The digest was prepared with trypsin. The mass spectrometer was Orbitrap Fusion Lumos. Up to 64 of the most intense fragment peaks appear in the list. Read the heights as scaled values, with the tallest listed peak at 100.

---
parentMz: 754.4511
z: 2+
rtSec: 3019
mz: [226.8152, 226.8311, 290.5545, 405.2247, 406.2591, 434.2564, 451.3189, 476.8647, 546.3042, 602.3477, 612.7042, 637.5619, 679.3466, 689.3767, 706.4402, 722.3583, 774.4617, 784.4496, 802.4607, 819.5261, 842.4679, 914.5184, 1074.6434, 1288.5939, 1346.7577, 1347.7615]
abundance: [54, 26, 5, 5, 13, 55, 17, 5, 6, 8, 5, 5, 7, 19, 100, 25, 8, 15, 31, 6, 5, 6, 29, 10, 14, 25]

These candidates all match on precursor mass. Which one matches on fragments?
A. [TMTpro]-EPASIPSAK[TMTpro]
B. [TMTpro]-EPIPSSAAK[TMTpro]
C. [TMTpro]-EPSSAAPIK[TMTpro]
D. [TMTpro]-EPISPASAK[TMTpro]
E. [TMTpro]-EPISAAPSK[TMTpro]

A

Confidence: very high, 99%
Ions assigned: y1 451.3189 | y4 706.4402 | y5 819.5261 | y8 1074.6434 | b1 434.2564 | b3 602.3477 | b4 689.3767 | b5 802.4607 | b5-H2O 784.4496 | a1 406.2591 | a5 774.4617